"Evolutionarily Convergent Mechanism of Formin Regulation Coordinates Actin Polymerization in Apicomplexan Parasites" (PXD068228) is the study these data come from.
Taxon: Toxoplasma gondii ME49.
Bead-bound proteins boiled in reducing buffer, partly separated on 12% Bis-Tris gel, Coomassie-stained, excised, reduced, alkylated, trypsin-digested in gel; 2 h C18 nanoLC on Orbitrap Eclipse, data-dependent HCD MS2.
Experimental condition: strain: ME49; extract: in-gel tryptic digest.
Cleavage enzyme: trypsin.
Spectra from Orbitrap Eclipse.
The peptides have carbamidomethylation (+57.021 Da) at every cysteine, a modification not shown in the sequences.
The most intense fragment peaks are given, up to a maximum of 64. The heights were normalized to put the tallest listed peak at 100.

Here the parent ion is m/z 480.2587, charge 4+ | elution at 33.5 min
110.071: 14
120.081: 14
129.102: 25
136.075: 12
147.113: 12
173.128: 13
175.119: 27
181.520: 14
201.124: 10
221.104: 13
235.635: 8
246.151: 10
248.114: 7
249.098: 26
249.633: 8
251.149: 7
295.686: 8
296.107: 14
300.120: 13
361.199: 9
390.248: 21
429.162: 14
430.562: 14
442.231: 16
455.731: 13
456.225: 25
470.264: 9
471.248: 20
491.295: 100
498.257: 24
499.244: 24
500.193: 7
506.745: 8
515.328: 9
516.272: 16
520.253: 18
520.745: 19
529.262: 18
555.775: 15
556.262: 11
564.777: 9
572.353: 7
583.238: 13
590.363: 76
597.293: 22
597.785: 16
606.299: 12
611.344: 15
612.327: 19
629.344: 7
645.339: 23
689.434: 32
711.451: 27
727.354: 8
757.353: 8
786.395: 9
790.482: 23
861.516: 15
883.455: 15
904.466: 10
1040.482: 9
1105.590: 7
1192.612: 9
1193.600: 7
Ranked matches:
  QHLHLPSDEATVVTSKR (0.99)
PTMs: none
Elemental formula: C82H136N26O27
Error: -0.6 ppm
Bonds covered: 11 of 16
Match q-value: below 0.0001
Measured neutral mass: 1917.006 Da
Fragment ions: immonium H at 110.07, internal-TV-CO at 173.13, y1 at 175.12, internal-TV at 201.12, y4(2+) at 246.15, b2-H2O at 248.11, b2-NH3 at 249.10, b4-H2O(2+) at 249.63, internal-HL at 251.15, y5(2+) at 295.69, internal-PSD at 300.12, b3-H2O at 361.20, y3 at 390.25, internal-PSDE at 429.16, y12(3+) at 430.56, b8-H2O(2+) at 455.73, b8-NH3(2+) at 456.23, y4 at 491.30, b4-H2O at 498.26, b4-NH3 at 499.24, b4 at 516.27, b9-H2O(2+) at 520.25, b9-NH3(2+) at 520.75, b9(2+) at 529.26, b10-H2O(2+) at 555.78, b10-NH3(2+) at 556.26, b10(2+) at 564.78, y5-H2O at 572.35, y5 at 590.36, b11-H2O(2+) at 606.30, b5-H2O at 611.34, b5-NH3 at 612.33, y12(2+) at 645.34, y6 at 689.43, y7 at 790.48, y8 at 861.52, b9-NH3 at 1040.48, y10 at 1105.59, y11 at 1192.61